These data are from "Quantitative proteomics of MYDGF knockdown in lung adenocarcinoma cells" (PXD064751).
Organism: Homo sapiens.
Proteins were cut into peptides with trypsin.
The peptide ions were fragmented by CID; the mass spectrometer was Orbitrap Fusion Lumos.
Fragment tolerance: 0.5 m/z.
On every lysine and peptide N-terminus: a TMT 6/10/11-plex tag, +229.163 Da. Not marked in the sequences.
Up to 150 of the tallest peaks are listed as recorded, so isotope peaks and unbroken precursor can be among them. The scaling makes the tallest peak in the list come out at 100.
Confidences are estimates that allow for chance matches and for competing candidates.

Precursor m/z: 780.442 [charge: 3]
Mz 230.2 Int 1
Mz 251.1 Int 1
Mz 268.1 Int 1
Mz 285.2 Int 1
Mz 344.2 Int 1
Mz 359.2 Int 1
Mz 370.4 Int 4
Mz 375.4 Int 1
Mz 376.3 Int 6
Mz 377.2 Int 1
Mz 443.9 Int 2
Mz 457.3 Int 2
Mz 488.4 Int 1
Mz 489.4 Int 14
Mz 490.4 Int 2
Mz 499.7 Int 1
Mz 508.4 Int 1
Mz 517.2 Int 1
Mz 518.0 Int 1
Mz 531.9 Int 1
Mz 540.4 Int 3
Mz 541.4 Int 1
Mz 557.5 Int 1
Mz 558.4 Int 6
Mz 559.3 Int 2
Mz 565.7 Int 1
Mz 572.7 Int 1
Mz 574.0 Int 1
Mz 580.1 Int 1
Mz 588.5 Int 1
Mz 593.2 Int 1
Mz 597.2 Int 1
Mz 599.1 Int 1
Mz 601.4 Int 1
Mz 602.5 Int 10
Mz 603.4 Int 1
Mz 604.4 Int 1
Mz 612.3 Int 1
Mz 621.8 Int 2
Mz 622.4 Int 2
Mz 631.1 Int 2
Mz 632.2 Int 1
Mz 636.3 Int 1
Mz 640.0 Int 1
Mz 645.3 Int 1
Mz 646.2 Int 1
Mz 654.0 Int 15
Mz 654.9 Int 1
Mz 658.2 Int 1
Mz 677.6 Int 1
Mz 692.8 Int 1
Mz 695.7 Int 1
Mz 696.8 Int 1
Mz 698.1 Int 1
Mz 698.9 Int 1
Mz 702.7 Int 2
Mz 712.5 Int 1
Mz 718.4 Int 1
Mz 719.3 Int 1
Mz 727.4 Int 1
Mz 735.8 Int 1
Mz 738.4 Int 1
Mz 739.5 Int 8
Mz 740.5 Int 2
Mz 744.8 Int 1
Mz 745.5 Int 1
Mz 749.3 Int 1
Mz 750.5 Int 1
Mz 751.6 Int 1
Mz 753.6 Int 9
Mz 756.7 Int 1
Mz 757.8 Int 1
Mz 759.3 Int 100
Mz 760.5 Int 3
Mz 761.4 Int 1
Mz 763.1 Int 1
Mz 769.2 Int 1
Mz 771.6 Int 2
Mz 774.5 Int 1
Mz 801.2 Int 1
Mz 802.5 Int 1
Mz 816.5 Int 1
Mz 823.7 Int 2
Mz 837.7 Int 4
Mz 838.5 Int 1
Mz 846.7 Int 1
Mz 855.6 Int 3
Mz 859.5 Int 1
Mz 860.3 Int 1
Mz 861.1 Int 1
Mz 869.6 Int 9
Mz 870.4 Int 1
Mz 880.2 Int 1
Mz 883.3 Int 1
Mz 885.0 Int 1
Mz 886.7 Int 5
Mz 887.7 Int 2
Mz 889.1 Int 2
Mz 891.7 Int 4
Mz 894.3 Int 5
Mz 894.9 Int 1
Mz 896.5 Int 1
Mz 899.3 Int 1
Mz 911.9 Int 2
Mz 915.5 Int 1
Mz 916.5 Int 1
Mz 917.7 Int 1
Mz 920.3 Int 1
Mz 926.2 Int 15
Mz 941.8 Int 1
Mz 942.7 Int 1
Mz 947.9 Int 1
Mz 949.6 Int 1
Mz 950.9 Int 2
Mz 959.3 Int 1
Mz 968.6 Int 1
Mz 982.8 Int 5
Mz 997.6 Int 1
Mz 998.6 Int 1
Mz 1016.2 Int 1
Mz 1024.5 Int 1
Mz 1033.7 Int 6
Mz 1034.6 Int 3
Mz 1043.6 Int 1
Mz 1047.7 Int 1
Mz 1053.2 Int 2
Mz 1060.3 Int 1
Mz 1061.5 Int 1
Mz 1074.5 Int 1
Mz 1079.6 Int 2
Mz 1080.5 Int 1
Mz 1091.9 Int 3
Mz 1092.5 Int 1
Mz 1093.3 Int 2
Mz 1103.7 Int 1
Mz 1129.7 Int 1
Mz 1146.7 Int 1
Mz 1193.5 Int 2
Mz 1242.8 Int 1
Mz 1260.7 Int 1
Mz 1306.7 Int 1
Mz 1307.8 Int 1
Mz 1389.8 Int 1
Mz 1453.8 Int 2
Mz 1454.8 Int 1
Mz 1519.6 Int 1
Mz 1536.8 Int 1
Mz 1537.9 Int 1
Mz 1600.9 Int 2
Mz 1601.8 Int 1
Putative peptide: NLTPM[Oxidation]NYNIFFHLLK (firm)
Elemental formula: C105[13C]8H173N23[15N]2O26S
Matched intensity: 35%
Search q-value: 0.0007
Taxon: Homo sapiens
Precursor neutral mass: 2338.304 Da
Stretches of unproven order: N1-T3, P4-Y7, N8-I9
Marked peaks:
y4^2+: 370.4
y1: 376.3
y1 isotope: 377.2
y2: 489.4
y2 isotope: 490.4
b3: 558.4
b3 isotope: 559.3
y3: 602.5
y3 isotope: 603.4
b9^2+: 654.0
y4: 739.5
y4 isotope: 740.5
b12^2+ or y5-NH3: 869.6
y5: 886.7
y5 isotope: 887.7
y12^2+: 891.7
b13^2+: 926.2
b14^2+: 982.8
y6: 1033.7
y6 isotope: 1034.6
b7: 1079.6
b7 isotope: 1080.5
b11: 1600.9
b11 isotope: 1601.8